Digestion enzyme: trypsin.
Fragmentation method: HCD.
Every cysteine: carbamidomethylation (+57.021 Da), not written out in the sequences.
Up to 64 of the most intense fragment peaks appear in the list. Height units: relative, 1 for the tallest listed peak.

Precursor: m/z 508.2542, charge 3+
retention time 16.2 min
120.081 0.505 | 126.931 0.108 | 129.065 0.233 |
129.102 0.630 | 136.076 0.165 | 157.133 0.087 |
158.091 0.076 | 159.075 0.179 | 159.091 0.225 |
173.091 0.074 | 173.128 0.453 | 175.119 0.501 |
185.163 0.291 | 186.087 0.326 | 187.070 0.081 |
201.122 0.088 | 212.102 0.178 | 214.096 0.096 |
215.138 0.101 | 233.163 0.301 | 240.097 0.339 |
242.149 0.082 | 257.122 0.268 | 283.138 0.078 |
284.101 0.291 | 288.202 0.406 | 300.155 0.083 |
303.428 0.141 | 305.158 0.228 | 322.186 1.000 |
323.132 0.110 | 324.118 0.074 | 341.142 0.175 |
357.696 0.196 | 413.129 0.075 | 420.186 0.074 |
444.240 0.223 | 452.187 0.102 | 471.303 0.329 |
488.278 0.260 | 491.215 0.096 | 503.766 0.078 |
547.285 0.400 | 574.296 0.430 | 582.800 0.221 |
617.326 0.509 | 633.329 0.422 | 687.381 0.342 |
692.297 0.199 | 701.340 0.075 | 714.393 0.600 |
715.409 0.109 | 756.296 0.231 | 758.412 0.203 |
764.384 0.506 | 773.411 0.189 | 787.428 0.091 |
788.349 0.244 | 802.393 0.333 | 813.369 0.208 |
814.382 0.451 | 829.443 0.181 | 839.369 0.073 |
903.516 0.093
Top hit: EQTASNKFEAEIR
Certainty: 0.99
Backbone bonds with an ion: 9 of 12
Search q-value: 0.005
Order taken from the database: E1-Q2, N6-K7, A10-E11
Fragment assignments:
120.081 0.505 [F immonium] | 126.931 0.108 [?] | 129.065 0.233 [?] |
129.102 0.630 [?] | 136.076 0.165 [?] | 157.133 0.087 [?] |
158.091 0.076 [y1-NH3] | 159.075 0.179 [?] | 159.091 0.225 [?] |
173.091 0.074 [?] | 173.128 0.453 [?] | 175.119 0.501 [y1] |
185.163 0.291 [?] | 186.087 0.326 [?] | 187.070 0.081 [?] |
201.122 0.088 [?] | 212.102 0.178 [?] | 214.096 0.096 [?] |
215.138 0.101 [?] | 233.163 0.301 [?] | 240.097 0.339 [b2-H2O] |
242.149 0.082 [?] | 257.122 0.268 [?] | 283.138 0.078 [?] |
284.101 0.291 [?] | 288.202 0.406 [y2] | 300.155 0.083 [?] |
303.428 0.141 [?] | 305.158 0.228 [?] | 322.186 1.000 [?] |
323.132 0.110 [?] | 324.118 0.074 [?] | 341.142 0.175 [b3-H2O] |
357.696 0.196 [?] | 413.129 0.075 [?] | 420.186 0.074 [?] |
444.240 0.223 [?] | 452.187 0.102 [?] | 471.303 0.329 [?] |
488.278 0.260 [y4] | 491.215 0.096 [?] | 503.766 0.078 [y8++] |
547.285 0.400 [y9++] | 574.296 0.430 [y10-NH3++] | 582.800 0.221 [y10++] |
617.326 0.509 [y5] | 633.329 0.422 [y11++] | 687.381 0.342 [?] |
692.297 0.199 [?] | 701.340 0.075 [?] | 714.393 0.600 [?] |
715.409 0.109 [?] | 756.296 0.231 [?] | 758.412 0.203 [?] |
764.384 0.506 [y6] | 773.411 0.189 [?] | 787.428 0.091 [?] |
788.349 0.244 [?] | 802.393 0.333 [?] | 813.369 0.208 [?] |
814.382 0.451 [?] | 829.443 0.181 [?] | 839.369 0.073 [?] |
903.516 0.093 [?]